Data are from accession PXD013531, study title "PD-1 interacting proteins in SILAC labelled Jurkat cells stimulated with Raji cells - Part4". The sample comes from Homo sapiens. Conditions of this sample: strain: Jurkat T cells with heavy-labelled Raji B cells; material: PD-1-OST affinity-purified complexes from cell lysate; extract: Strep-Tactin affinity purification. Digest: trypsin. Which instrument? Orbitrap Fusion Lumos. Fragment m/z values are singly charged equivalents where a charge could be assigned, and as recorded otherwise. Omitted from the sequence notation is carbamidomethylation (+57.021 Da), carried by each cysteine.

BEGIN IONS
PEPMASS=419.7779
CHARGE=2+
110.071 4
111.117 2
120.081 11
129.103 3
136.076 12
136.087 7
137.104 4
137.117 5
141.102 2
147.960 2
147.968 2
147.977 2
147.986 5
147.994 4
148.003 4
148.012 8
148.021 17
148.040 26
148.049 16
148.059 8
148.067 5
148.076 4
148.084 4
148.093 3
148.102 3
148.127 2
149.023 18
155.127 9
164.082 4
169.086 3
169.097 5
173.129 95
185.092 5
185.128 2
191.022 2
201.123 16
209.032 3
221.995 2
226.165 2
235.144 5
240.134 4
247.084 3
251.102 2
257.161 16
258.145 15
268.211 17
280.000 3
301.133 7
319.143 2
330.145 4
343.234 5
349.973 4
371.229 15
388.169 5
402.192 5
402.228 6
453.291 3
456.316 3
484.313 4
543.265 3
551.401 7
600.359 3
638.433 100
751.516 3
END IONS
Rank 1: SLSGLILK[+8.0142]
Assignment confidence: confident, 98%
Formula: C32[13C]6H71N7[15N]2O11
Monoisotopic mass: 837.5415 Da
Precursor error: -0.3 ppm
Explained intensity: 49%
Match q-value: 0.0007
Neutral mass: 837.541 Da
Labelled peaks: 137.12 = y(1)-H2O; 155.13 = y(1); 173.13 = a(2); 201.12 = b(2); 240.13 = LSG-H2O internal; 258.15 = LSG internal; 268.21 = y(2); 371.23 = LSGL internal; 551.40 = y(5); 638.43 = y(6); 751.52 = y(7)